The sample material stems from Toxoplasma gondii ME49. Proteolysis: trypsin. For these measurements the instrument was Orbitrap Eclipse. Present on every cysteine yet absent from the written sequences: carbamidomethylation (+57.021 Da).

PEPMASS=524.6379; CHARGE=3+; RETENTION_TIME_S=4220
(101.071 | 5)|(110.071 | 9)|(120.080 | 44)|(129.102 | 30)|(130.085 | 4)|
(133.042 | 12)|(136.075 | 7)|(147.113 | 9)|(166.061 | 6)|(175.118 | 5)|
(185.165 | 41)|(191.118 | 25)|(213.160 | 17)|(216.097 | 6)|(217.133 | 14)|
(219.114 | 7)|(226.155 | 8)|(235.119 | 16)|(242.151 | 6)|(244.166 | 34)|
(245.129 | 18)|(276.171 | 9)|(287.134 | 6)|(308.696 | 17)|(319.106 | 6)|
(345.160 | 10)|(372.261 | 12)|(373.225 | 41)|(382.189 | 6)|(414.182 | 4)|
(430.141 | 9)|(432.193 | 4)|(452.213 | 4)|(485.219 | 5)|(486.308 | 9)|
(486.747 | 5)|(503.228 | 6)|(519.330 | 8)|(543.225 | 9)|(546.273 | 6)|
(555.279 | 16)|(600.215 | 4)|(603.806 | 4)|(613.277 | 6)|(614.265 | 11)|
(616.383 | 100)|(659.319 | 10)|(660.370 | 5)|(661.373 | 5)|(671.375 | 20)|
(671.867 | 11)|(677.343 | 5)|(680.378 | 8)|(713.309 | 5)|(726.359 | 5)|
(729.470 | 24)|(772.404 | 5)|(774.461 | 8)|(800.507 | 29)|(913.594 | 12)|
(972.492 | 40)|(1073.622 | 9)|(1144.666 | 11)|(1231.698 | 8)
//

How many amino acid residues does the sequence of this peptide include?
Residues: 14.

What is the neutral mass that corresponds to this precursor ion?
By the relation M = (m/z − 1.00728) × 3, M is 1570.892 Da.

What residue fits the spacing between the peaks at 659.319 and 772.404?
It works out to 113.085, which fits leucine or isoleucine (L/I) (residue mass 113.084).

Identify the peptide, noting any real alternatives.
VLQSACLALPFKPK
Certainty: confident
Could also be: -

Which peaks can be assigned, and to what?
616.383 y5; 120.080 Imm-F; 185.165 a2; 373.225 internal PFK; 244.166 y2; 129.102 y1-H2O; 800.507 y7; 729.470 y6; 671.375 y12-H2O++; 245.129 internal PF; 213.160 b2; 308.696 y5++; 217.133 internal PF-CO; 372.261 y3; 913.594 y8; 133.042 Imm-C(cam); 671.867 y12-NH3++; 1144.666 y10; 345.160 internal ACL; 659.319 b6; 486.308 internal LPFK; 1073.622 y9; 147.113 y1; 276.171 internal FK; 226.155 y2-H2O; 1231.698 y11; 680.378 y12++; 519.330 y4; 319.106 internal SAC; 242.151 internal LQ; 287.134 internal QSA; 216.097 internal QS; 101.071 Imm-Q; 772.404 b7; 432.193 internal SACL; 130.085 y1-NH3

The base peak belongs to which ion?
m/z 616.383 represents y5, namely the last 5 residues (PFKPK), charge 1+.